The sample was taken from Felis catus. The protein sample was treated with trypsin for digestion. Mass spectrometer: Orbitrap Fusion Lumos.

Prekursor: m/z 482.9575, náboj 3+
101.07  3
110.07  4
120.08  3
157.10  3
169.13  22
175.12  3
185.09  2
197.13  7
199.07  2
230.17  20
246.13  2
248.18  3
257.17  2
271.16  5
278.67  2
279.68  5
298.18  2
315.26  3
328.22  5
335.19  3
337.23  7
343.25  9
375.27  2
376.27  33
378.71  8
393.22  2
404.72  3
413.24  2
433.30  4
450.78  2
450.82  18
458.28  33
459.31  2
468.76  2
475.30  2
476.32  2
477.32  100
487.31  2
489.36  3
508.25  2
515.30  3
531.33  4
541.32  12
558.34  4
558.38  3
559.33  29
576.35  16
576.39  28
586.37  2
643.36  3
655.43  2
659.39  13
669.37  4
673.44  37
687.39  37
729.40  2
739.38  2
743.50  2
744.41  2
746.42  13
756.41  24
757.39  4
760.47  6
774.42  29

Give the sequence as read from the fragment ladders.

Converting the precursor at m/z 482.9575 (3+) to neutral mass gives 1445.851 Da.

y series read C-terminus first; origin at water plus a proton (19.018):
y1 376.27: +357.25 = K(+229.16)
y2 477.32: +101.05 = T
y3 576.39: +99.07 = V
y4 673.44: +97.05 = P
y5 760.47: +87.03 = S
Delta (MH+ - last y): 686.39 = an unresolved gap

Series: b; read from: N-terminus; start: a proton (1.007):
b1 343.25: +342.24 = L/I with the terminal +229.16
b2 458.28: +115.03 = D
b3 559.33: +101.05 = T
b4 687.39: +128.06 = Q
b5 774.42: +87.03 = S

The matched peptide is [TMT6plex]-LDTQSPVTK[TMT6plex], calculated mass 1445.850 Da. The mass differences alone cannot distinguish L from I.

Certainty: secure
What each peak is: 477.32 = y(2), 687.39 = b(4), 673.44 = y(4), 376.27 = y(1), 458.28 = b(2), 774.42 = b(5), 559.33 = b(3), 576.39 = y(3), 756.41 = b(5)-H2O, 169.13 = internal-PV-CO, 230.17 = intact tag, 746.42 = a(5), 659.39 = a(4), 541.32 = b(3)-H2O, 343.25 = b(1), 337.23 = y(4)++, 197.13 = internal-PV, 760.47 = y(5), 328.22 = y(4)-H2O++, 669.37 = b(4)-H2O, 531.33 = a(3), 757.39 = b(5)-NH3, 101.07 = imm(Q), 558.38 = y(3)-H2O, 157.10 = internal-SP-CO, 315.26 = a(1), 459.31 = y(2)-H2O, 185.09 = internal-SP, 298.18 = internal-PVT, 655.43 = y(4)-H2O